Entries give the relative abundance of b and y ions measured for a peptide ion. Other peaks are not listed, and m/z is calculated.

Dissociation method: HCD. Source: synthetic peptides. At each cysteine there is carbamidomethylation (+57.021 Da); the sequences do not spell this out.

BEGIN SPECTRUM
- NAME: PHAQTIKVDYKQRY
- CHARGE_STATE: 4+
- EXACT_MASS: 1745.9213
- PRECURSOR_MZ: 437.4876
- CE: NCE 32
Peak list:
379.203=1.00 "y5++"
466.241=0.80 "y3"
235.119=0.45 "b2"
550.630=0.30 "y13+++"
297.672=0.27 "y4++"
495.772=0.25 "b9++"
594.336=0.25 "y4"
550.298=0.22 "y8++"
757.399=0.14 "y5"
486.251=0.10 "y7++"
535.262=0.10 "b5"
872.426=0.10 "y6"
338.182=0.09 "y2"
434.215=0.08 "b4"
648.346=0.08 "b6"
657.364=0.07 "y10++"
971.495=0.07 "y7"
182.081=0.06 "y1"
306.156=0.06 "b3"
436.717=0.05 "y6++"
268.135=0.04 "b5++"
438.259=0.04 "b8++"
504.944=0.04 "y12+++"
606.840=0.04 "y9++"
756.912=0.04 "y12++"
577.304=0.03 "b10++"
217.611=0.02 "b4++"
721.394=0.02 "y11++"
1099.589=0.02 "y8"
776.441=0.01 "b7"
END SPECTRUM

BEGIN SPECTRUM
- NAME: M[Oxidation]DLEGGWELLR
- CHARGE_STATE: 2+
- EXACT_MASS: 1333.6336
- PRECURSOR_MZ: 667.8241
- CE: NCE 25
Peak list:
830.452=1.00 "y7"
959.495=0.82 "y8"
376.154=0.70 "b3"
263.070=0.56 "b2"
505.196=0.33 "b4"
1072.579=0.29 "y9"
530.330=0.19 "y4"
773.430=0.18 "y6"
288.203=0.15 "y2"
175.119=0.14 "y1"
401.287=0.14 "y3"
716.409=0.09 "y5"
1187.605=0.09 "y10"
536.793=0.04 "y9++"
562.218=0.04 "b5"
619.239=0.04 "b6"
934.361=0.04 "b8"
805.319=0.03 "b7"
1047.445=0.03 "b9"
1160.529=0.03 "b10"
END SPECTRUM

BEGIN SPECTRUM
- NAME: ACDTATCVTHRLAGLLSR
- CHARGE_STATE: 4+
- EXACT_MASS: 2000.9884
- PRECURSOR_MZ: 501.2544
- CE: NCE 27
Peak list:
590.981=1.00 "y16+++"
644.324=0.32 "y17+++"
562.338=0.26 "y10++"
742.412=0.25 "y13++"
552.638=0.24 "y15+++"
777.930=0.23 "y14++"
232.075=0.21 "b2"
691.888=0.20 "y12++"
518.956=0.17 "y14+++"
495.277=0.14 "y13+++"
611.873=0.14 "y11++"
511.815=0.09 "y9++"
461.594=0.05 "y12+++"
828.454=0.05 "y15++"
347.102=0.04 "b3"
175.119=0.03 "y1"
443.285=0.03 "y8++"
545.341=0.03 "y5"
616.378=0.03 "y6"
375.235=0.02 "y3"
448.150=0.02 "b4"
729.462=0.02 "y7"
885.968=0.02 "y16++"
408.251=0.01 "y11+++"
END SPECTRUM

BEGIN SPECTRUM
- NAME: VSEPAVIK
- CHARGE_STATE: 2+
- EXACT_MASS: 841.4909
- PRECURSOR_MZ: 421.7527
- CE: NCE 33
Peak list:
527.355=1.00 "y5"
743.430=0.75 "y7"
260.197=0.35 "y2"
484.240=0.27 "b5"
147.113=0.19 "y1"
187.108=0.18 "b2"
656.398=0.17 "y6"
359.265=0.15 "y3"
430.302=0.09 "y4"
264.181=0.07 "y5++"
END SPECTRUM

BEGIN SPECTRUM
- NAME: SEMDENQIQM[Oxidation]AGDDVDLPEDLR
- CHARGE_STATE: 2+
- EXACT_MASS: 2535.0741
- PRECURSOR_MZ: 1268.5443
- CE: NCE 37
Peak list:
288.203=1.00 "y2"
629.325=0.80 "y5"
742.409=0.73 "y6"
857.436=0.22 "y7"
1243.580=0.20 "y11"
1314.617=0.20 "y12"
217.082=0.18 "b2"
1071.532=0.18 "y9"
175.119=0.17 "y1"
956.505=0.14 "y8"
403.230=0.11 "y3"
834.293=0.05 "b7"
947.378=0.05 "b8"
1186.559=0.05 "y10"
463.149=0.04 "b4"
END SPECTRUM

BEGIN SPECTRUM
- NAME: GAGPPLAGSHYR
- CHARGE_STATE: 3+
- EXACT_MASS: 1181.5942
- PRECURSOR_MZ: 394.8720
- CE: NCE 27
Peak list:
450.738=1.00 "y8++"
690.332=0.75 "y6"
900.469=0.62 "y8"
499.264=0.41 "y9++"
619.295=0.40 "y5"
129.066=0.31 "b2"
803.416=0.28 "y7"
402.212=0.12 "y7++"
527.775=0.12 "y10++"
338.182=0.11 "y2"
345.670=0.11 "y6++"
175.119=0.08 "y1"
186.087=0.08 "b3"
475.241=0.08 "y3"
238.124=0.06 "y3++"
562.273=0.06 "y4"
310.151=0.04 "y5++"
281.640=0.02 "y4++"
283.140=0.02 "b4"
493.277=0.02 "b6"
563.294=0.02 "y11++"
END SPECTRUM

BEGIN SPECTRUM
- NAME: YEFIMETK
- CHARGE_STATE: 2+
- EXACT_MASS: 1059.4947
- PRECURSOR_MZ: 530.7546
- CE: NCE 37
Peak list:
508.244=1.00 "y4"
248.160=0.98 "y2"
293.113=0.94 "b2"
768.396=0.81 "y6"
621.328=0.41 "y5"
377.203=0.32 "y3"
897.439=0.25 "y7"
147.113=0.23 "y1"
440.182=0.12 "b3"
END SPECTRUM